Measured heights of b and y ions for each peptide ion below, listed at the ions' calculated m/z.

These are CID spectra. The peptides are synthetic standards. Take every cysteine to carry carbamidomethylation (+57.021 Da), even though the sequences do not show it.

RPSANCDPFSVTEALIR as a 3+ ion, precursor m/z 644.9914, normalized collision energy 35
201.147(2.0%) <y3++>;254.161(2.0%) <b2>;263.640(2.0%) <b5++>;288.203(27.0%) <y2>;301.187(1.0%) <y5++>;341.193(2.0%) <b3>;
343.656(3.0%) <b6++>;351.711(9.0%) <y6++>;401.287(58.0%) <y3>;412.230(5.0%) <b4>;444.761(6.0%) <y8++>;449.695(19.0%) <b8++>;
472.324(44.0%) <y4>;518.295(3.0%) <y9++>;523.230(56.0%) <b9++>;526.273(7.0%) <b5>;566.746(68.0%) <b10++>;601.367(51.0%) <y5>;
616.280(71.0%) <b11++>;624.335(8.0%) <y11++>;666.804(54.0%) <b12++>;686.304(5.0%) <b6>;702.414(100.0%) <y6>;704.350(10.0%) <y12++>;
731.325(44.0%) <b13++>;766.844(49.0%) <b14++>;801.331(82.0%) <b7>;823.386(80.0%) <b15++>;840.406(3.0%) <y15++>;879.928(47.0%) <b16++>;
888.515(40.0%) <y8>;898.384(3.0%) <b8>;1035.583(6.0%) <y9>;1045.452(12.0%) <b9>;1132.636(16.0%) <y10>;1231.552(4.0%) <b11>

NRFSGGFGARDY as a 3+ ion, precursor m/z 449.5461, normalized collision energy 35
182.081(5.0%) <y1>;262.627(2.0%) <y4++>;271.151(1.0%) <b2>;291.138(46.0%) <y5++>;297.108(3.0%) <y2>;310.151(4.0%) <b6++>;
364.672(22.0%) <y6++>;383.685(47.0%) <b7++>;393.182(6.0%) <y7++>;412.196(16.0%) <b8++>;418.220(2.0%) <b3>;421.693(5.0%) <y8++>;
453.209(2.0%) <y3>;505.252(2.0%) <b4>;524.246(22.0%) <y4>;525.765(10.0%) <b10++>;538.743(3.0%) <y10++>;562.273(5.0%) <b5>;
581.268(100.0%) <y5>;583.279(12.0%) <b11++>;619.295(23.0%) <b6>;728.336(2.0%) <y6>;766.363(17.0%) <b7>;823.385(1.0%) <b8>

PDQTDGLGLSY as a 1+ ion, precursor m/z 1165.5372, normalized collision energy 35
341.146(11.1%) <b3>;439.219(1.1%) <y4>;442.193(11.1%) <b4>;552.303(2.2%) <y5>;557.220(97.8%) <b5>;609.324(15.6%) <y6>;
614.242(8.9%) <b6>;724.351(7.8%) <y7>;727.326(42.2%) <b7>;784.347(25.6%) <b8>;825.399(10.0%) <y8>;897.431(100.0%) <b9>;
953.457(11.1%) <y9>;984.463(92.2%) <b10>;1068.484(1.1%) <y10>

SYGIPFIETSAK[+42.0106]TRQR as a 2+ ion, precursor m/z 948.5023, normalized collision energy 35
303.178(4.0%) <y2>;308.124(19.0%) <b3>;421.208(4.0%) <b4>;459.279(5.0%) <y3>;495.278(14.0%) <y8++>;518.261(3.0%) <b5>;
559.799(5.0%) <y9++>;560.326(7.0%) <y4>;616.341(5.0%) <y10++>;665.329(5.0%) <b6>;668.843(3.0%) <b12++>;689.875(7.0%) <y11++>;
719.367(2.0%) <b13++>;730.432(11.0%) <y5>;738.402(100.0%) <y12++>;778.413(4.0%) <b7>;794.944(10.0%) <y13++>;797.417(2.0%) <b14++>;
801.469(15.0%) <y6>;823.455(34.0%) <y14++>;861.446(5.0%) <b15++>;888.501(13.0%) <y7>;907.456(10.0%) <b8>;989.549(24.0%) <y8>;
1008.504(2.0%) <b9>;1095.536(2.0%) <b10>;1118.591(10.0%) <y9>;1166.573(3.0%) <b11>;1231.675(5.0%) <y10>;1336.678(2.0%) <b12>;
1378.744(3.0%) <y11>;1475.797(30.0%) <y12>;1593.827(8.0%) <b14>;1721.886(15.0%) <b15>

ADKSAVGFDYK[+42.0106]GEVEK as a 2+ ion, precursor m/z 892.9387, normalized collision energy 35
276.155(2.0%) <y2>;315.166(3.0%) <b3>;375.224(4.0%) <y3>;402.198(4.0%) <b4>;473.235(12.0%) <b5>;504.266(2.0%) <y4>;
505.245(2.0%) <y8++>;561.288(13.0%) <y5>;572.304(29.0%) <b6>;578.780(2.0%) <y9++>;607.290(3.0%) <y10++>;612.798(1.0%) <b11++>;
629.325(6.0%) <b7>;692.343(2.0%) <y12++>;705.830(3.0%) <b13++>;731.393(10.0%) <y6>;735.859(3.0%) <y13++>;755.365(2.0%) <b14++>;
776.394(12.0%) <b8>;799.907(56.0%) <y14++>;819.886(5.0%) <b15++>;857.420(6.0%) <y15++>;1009.484(33.0%) <y8>;1054.484(4.0%) <b10>;
1156.552(21.0%) <y9>;1213.573(100.0%) <y10>;1224.589(10.0%) <b11>;1281.611(2.0%) <b12>;1312.642(36.0%) <y11>;1383.679(18.0%) <y12>;
1410.654(8.0%) <b13>;1470.711(18.0%) <y13>;1509.722(6.0%) <b14>;1638.765(6.0%) <b15>

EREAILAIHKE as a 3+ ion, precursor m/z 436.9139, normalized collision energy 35
148.060(3.0%) <y1>;207.111(4.0%) <y3++>;243.619(1.0%) <b4++>;263.653(15.0%) <y4++>;276.155(16.0%) <y2>;286.151(21.0%) <b2>;
299.171(27.0%) <y5++>;300.161(5.0%) <b5++>;355.713(54.0%) <y6++>;356.703(13.0%) <b6++>;392.222(11.0%) <b7++>;412.255(3.0%) <y7++>;
413.214(48.0%) <y3>;415.194(7.0%) <b3>;447.774(2.0%) <y8++>;448.764(2.0%) <b8++>;486.231(30.0%) <b4>;512.295(2.0%) <y9++>;
517.293(23.0%) <b9++>;526.298(59.0%) <y4>;581.341(51.0%) <b10++>;590.346(15.0%) <y10++>;597.336(91.0%) <y5>;599.315(100.0%) <b5>;
710.420(26.0%) <y6>;712.399(29.0%) <b6>;783.436(20.0%) <b7>;896.520(6.0%) <b8>

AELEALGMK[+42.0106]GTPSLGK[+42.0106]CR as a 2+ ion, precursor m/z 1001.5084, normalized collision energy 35
314.171(2.0%) <b3>;335.150(2.0%) <y2>;505.255(3.0%) <y3>;514.251(3.0%) <b5>;562.277(17.0%) <y4>;572.289(1.0%) <b11++>;
627.335(8.0%) <b6>;659.834(2.0%) <y11++>;664.332(1.0%) <b13++>;675.361(6.0%) <y5>;684.356(5.0%) <b7>;688.345(1.0%) <y12++>;
744.887(3.0%) <y13++>;762.393(6.0%) <y6>;780.405(3.0%) <y14++>;815.397(12.0%) <b8>;844.927(3.0%) <y15++>;859.445(100.0%) <y7>;
901.469(9.0%) <y16++>;914.453(3.0%) <b17++>;960.493(17.0%) <y8>;965.990(4.0%) <y17++>;985.502(39.0%) <b9>;1017.515(55.0%) <y9>;
1042.524(8.0%) <b10>;1143.571(44.0%) <b11>;1187.620(24.0%) <y10>;1240.624(2.0%) <b12>;1318.661(8.0%) <y11>;1327.656(4.0%) <b13>;
1375.682(31.0%) <y12>;1440.740(9.0%) <b14>;1488.766(5.0%) <y13>;1497.762(2.0%) <b15>;1559.803(1.0%) <y14>;1667.867(4.0%) <b16>;
1827.898(2.0%) <b17>